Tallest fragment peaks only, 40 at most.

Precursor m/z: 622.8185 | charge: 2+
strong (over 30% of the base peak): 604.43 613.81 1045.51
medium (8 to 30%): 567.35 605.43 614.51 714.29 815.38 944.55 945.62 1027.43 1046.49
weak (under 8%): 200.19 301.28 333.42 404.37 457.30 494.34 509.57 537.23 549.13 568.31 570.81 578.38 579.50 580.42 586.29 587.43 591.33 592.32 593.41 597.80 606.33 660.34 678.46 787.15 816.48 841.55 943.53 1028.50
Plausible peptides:
#1 AKTETFYATGR | 99%
Mods: none
Chemical formula: C55H85N15O18
Error: +2.2 ppm
Explained intensity: 65%
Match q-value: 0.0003
Residues the ladder does not order: T9-R11
Assignments: [(200.19, "b2"), (301.28, "b3"), (333.42, "y3"), (404.37, "y4"), (567.35, "y5"), (568.31, "y5 isotope"), (587.43, "y10^2"), (613.81, "precursor-H2O^2"), (660.34, "b6-H2O"), (678.46, "b6"), (714.29, "y6"), (815.38, "y7"), (816.48, "y7 isotope"), (841.55, "b7"), (944.55, "y8"), (945.62, "y8 isotope"), (1027.43, "y9-H2O"), (1045.51, "y9"), (1046.49, "y9 isotope")]

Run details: The study covers Bathymodiolus thermophilus and Bathymodiolus azoricus. Recorded for this sample: material: gill tissue. Peptides were generated by digestion with trypsin. Fragment m/z values are accurate only to about 0.5.